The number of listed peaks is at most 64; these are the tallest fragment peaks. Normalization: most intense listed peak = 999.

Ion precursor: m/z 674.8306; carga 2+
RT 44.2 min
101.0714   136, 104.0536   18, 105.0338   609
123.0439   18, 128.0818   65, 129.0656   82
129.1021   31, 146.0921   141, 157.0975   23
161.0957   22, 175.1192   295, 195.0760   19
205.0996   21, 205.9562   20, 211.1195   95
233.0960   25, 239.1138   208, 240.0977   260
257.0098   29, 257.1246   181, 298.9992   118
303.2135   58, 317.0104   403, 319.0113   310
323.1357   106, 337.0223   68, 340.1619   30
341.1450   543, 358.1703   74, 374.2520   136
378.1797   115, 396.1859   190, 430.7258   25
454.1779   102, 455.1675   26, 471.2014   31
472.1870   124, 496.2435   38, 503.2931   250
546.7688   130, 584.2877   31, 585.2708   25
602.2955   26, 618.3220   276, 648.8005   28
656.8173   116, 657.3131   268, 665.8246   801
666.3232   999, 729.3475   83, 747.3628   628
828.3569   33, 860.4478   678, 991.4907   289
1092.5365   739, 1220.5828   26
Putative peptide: QQTMLEDEAKR
Confidence: high
Chemical formula: C54H93N17O21S
Precursor error: +1.0 ppm
Share of listed intensity explained: 71%
Measured neutral mass: 1347.647 Da
Ions assigned: 101.0714 (a1); 104.0536 (immonium M); 175.1192 (y1); 205.0996 (internal TM-CO); 233.0960 (internal TM); 239.1138 (b2-H2O); 240.0977 (b2-NH3); 257.1246 (b2); 303.2135 (y2); 340.1619 (b3-H2O); 341.1450 (b3-NH3); 358.1703 (b3); 374.2520 (y3); 430.7258 (y7++); 471.2014 (b4-H2O); 472.1870 (b4-NH3); 496.2435 (y8++); 503.2931 (y4); 546.7688 (y9++); 584.2877 (b5-H2O); 585.2708 (b5-NH3); 602.2955 (b5); 618.3220 (y5); 665.8246 (prec-H2O++); 666.3232 (prec-NH3++); 729.3475 (y6-H2O); 747.3628 (y6); 828.3569 (b7-H2O); 860.4478 (y7); 991.4907 (y8); 1092.5365 (y9); 1220.5828 (y10)

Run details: Species in the dataset: Leishmania tarentolae and Trypanosoma cruzi strain CL Brener. Proteins precipitated with ammonium acetate in methanol, trypsin digested, analysed by nanoLC-MS/MS on a Q Exactive Plus with EASY-nLC 1000. The protein sample was treated with trypsin for digestion.